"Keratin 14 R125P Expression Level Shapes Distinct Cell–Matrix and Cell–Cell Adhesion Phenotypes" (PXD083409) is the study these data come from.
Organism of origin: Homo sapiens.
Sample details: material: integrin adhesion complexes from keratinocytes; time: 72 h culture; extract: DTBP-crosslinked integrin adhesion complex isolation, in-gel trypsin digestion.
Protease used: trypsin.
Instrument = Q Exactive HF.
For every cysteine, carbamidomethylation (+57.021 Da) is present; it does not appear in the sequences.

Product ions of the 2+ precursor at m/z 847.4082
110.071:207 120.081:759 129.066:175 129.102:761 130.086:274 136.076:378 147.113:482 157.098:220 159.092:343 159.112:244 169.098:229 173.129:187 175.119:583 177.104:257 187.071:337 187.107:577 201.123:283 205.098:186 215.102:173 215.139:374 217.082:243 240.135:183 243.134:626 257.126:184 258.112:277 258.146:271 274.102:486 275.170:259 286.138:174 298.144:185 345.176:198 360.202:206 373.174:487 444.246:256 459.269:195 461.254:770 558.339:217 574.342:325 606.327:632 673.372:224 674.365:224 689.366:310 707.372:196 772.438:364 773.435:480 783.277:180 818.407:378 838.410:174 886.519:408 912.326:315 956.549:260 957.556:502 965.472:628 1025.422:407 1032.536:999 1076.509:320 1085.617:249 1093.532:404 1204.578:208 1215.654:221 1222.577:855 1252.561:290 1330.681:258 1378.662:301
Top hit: VSEGVEQFEDIWQK (confidence 0.99)
Calculated monoisotopic mass: 1692.7995 Da
Precursor mass error: +1.4 ppm
Matched intensity: 46%
Backbone bonds with an ion: 12 of 13
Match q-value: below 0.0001
Protein match: CCR4-NOT transcription complex subunit 3 (CNOT3, O75175)
Residues: 18-31
Organism: Homo sapiens
Precursor neutral mass: 1692.802 Da
Fragment assignments: 120.08: imm. F, 129.10: y1-H2O, 130.09: y1-NH3, 147.11: y1, 159.09: imm. W, 159.11: a2, 169.10: b2-H2O, 187.11: b2, 258.15: y2-NH3, 274.10: int SEG, 275.17: y2, 298.14: b3-H2O, 345.18: a4, 373.17: b4, 461.25: y3, 574.34: y4, 689.37: y5, 818.41: y6, 838.41: precursor-H2O(2+), 965.47: y7, 1076.51: y8-NH3, 1093.53: y8, 1204.58: y9-H2O, 1222.58: y9, 1378.66: y11